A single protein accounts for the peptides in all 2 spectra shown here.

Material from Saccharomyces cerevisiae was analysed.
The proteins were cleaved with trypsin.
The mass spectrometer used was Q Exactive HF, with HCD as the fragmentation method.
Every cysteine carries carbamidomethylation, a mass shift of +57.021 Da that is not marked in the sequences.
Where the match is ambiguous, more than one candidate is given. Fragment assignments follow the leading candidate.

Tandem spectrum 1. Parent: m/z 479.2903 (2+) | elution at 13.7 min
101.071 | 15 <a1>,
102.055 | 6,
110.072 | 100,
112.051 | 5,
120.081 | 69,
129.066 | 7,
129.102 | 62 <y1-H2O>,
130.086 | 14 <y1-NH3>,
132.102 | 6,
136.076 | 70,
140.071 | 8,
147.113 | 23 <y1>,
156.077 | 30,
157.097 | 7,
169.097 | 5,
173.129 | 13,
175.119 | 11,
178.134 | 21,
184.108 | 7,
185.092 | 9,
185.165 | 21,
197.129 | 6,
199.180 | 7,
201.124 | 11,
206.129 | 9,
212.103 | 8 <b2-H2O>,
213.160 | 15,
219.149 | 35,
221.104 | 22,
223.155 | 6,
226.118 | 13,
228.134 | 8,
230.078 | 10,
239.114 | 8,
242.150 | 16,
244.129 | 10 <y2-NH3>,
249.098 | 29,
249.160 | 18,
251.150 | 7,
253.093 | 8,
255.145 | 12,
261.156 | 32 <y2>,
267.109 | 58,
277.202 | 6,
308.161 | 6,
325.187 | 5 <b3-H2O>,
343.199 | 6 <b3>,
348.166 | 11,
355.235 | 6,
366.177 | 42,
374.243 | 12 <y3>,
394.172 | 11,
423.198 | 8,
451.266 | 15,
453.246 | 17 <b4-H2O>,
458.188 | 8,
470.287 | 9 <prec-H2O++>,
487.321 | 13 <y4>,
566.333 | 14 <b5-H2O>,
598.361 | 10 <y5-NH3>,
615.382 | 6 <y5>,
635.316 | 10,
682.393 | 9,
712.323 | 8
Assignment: QTLQIINK, 99%

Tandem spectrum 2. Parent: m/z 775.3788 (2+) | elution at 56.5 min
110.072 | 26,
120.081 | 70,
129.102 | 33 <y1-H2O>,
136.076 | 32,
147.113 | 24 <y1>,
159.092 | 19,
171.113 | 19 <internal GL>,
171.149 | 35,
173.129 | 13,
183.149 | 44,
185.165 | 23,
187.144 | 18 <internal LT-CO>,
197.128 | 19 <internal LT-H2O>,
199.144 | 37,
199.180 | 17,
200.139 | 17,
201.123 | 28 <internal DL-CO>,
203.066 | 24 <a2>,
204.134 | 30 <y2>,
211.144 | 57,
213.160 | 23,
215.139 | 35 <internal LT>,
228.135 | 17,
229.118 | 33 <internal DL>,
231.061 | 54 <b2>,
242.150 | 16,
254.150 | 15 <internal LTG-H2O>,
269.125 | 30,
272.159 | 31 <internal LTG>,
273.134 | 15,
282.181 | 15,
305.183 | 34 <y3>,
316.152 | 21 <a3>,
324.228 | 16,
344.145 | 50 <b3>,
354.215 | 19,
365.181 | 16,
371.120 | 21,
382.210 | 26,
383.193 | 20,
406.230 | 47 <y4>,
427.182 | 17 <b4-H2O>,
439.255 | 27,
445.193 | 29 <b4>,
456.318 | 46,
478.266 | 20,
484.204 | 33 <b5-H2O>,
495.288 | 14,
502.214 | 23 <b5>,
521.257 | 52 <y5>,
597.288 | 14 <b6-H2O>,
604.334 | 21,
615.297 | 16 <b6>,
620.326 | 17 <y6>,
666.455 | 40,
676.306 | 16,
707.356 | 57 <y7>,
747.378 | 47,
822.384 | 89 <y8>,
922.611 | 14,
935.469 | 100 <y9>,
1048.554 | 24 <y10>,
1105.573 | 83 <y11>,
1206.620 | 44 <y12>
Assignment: DDLTGLLDSVDTTGK, 90%

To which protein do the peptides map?
Eukaryotic translation initiation factor 5B (FUN12, P39730).

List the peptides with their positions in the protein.
DDLTGLLDSVDTTGK (739-753), QTLQIINK (869-876).

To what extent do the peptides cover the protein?
Coverage 2% (23/1002 residues).